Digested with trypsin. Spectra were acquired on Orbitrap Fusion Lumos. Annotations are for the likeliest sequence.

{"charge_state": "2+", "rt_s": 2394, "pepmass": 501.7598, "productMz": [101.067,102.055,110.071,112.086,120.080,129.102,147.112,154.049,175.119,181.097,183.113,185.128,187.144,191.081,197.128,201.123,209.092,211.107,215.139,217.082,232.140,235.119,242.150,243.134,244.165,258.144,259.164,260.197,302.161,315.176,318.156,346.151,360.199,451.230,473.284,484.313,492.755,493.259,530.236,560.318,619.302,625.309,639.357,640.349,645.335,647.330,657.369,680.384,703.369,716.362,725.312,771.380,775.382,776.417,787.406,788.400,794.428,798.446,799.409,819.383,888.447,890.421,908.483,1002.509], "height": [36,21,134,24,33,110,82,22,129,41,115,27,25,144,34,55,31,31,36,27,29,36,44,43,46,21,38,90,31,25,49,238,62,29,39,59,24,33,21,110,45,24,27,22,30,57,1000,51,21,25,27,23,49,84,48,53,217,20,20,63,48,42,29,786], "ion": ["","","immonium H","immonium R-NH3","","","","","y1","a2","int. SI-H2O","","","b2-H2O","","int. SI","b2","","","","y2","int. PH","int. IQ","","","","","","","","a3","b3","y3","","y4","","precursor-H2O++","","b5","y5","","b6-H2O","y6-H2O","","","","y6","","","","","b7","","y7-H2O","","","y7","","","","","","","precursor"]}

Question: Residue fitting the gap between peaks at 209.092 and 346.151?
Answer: The difference is 137.059, which corresponds to histidine (H), residue mass 137.059.

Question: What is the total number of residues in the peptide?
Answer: 9 residues.

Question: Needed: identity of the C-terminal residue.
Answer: R = arginine.

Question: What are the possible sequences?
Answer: (-17.03)-QPHPSIQGR
How sure: 0.99
Alternatives: -

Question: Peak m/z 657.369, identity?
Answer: m/z 657.369 is assigned as y6, that is, the last 6 residues (PSIQGR), charge 1+.